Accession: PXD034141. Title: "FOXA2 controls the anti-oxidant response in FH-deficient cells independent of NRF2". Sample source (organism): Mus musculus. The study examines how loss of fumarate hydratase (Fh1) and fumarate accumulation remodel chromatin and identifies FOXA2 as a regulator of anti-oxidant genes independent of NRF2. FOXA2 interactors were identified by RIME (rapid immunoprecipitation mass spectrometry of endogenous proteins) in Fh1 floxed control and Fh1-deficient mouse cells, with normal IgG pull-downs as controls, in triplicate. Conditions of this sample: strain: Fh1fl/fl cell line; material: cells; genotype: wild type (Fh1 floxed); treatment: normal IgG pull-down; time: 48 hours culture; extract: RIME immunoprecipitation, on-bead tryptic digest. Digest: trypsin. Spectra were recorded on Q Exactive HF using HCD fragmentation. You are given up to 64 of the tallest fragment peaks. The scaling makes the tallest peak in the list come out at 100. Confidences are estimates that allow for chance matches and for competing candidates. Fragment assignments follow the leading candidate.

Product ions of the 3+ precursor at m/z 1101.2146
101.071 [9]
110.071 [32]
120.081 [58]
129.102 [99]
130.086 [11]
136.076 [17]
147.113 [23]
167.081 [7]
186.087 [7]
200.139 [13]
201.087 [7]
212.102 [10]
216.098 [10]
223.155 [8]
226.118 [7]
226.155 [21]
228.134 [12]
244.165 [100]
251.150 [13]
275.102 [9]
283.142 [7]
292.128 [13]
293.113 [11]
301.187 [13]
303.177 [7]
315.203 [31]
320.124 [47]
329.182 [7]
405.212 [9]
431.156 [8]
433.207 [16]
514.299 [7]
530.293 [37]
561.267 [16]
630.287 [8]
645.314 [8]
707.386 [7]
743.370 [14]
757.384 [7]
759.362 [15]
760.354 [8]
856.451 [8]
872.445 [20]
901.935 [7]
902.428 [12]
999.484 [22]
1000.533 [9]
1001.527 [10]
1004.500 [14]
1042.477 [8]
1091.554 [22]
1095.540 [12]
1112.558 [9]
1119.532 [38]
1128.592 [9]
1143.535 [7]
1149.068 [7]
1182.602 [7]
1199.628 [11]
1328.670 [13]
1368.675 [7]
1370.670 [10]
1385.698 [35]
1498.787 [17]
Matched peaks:
immonium Q	101.07
immonium F	120.08
y1-H2O	129.10
y1-NH3	130.09
y1	147.11
internal AN	186.09
internal LN-CO	200.14
internal EA	201.09
internal QS	216.10
y2-H2O	226.16
internal LN	228.13
y2	244.17
a3	292.13
y3	315.20
b3	320.12
internal IQS	329.18
a4	405.21
b4	433.21
y5	530.29
b5	561.27
b6-H2O	630.29
y6	645.31
b7-H2O	743.37
y7	759.36
y16(2+)	856.45
y8	872.45
b17(2+)	901.94
y9	1000.53
b9	1004.50
y21(2+)	1091.55
b10	1119.53
y10	1128.59
y22(2+)	1149.07
y11-NH3	1182.60
y11	1199.63
y12	1328.67
y13-NH3	1368.68
y26(2+)	1370.67
y13	1385.70
y14	1498.79
Peptide candidates:
- N(+0.98)GFIQSLKDDPSQSANVLGEAQKLNDSQAPK at M+1 (90%)
Chemical formula: C140H226N40O52 | Calculated monoisotopic mass: 3299.6270 Da | Cleavages seen: 19 of 30 | Protein match: Immunoglobulin G-binding protein A (spa, P38507) | Taxon: Staphylococcus aureus | Precursor neutral mass: 3300.622 Da (M+1 peak) | Order taken from the database: N1-F3, S6-D9, P11-A15, N16-V17, S27-Q28